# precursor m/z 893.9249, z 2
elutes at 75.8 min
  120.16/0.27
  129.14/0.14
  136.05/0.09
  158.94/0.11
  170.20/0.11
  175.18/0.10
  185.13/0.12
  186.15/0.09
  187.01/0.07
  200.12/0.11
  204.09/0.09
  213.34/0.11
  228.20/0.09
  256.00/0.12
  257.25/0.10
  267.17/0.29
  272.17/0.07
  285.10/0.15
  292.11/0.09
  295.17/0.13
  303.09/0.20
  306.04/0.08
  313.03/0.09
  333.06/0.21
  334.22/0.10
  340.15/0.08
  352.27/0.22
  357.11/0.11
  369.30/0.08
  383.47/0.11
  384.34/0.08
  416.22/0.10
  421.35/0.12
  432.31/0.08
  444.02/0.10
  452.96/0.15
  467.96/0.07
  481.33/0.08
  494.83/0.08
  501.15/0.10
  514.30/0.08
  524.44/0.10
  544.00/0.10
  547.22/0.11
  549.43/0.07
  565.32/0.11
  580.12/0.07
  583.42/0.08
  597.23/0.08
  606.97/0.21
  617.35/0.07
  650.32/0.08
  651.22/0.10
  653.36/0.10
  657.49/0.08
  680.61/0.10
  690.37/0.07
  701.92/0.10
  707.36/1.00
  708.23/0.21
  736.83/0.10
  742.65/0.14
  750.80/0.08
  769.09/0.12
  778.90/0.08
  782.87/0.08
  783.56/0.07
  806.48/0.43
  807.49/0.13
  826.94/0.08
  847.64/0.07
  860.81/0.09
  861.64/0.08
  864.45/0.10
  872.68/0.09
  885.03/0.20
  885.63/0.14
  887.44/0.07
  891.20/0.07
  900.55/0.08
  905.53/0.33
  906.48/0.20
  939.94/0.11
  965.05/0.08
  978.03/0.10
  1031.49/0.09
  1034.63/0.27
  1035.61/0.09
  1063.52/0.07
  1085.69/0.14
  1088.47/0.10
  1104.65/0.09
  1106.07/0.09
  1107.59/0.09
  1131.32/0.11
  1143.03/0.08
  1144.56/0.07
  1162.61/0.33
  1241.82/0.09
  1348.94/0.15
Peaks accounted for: 175.18: y1, 549.43: y5, 650.32: y6, 707.36: y7, 806.48: y8, 905.53: y9, 1034.63: y10, 1162.61: y11, 295.17: b2, 352.27: b3, 690.37: y7-NH3, 887.44: y9-H2O, 1144.56: y11-H2O, 864.45: b7-H2O, 1063.52: b9-NH3, 267.17: a2, 597.23: a5, 885.03: precursor-H2O++, 708.23: y7 isotope, 807.49: y8 isotope, 906.48: y9 isotope, 1035.61: y10 isotope
ID: FFGSWQEVVGTSETGR
How sure: secure, 99%
Chemical formula: C80H115N21O26 | Calculated mass: 1785.8322 Da | Precursor mass error: +1.7 ppm | Share of listed intensity explained: 36% | Protein: Histidine--tRNA ligase (hisS, A0AAX3WJ73) | Protein positions: 262-277 | Taxon: Methylorubrum extorquens | Order not shown by the fragments: S4-W5, S12-G15

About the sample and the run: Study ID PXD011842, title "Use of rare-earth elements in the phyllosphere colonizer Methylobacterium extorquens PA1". Material from Methylorubrum extorquens PA1 was analysed. Experimental condition: strain: PA1; material: bacterial cells. Proteolytic enzyme: trypsin. Peptides were fragmented with HCD and the spectra were recorded on Orbitrap Fusion. Fragment tolerance: 0.5 m/z.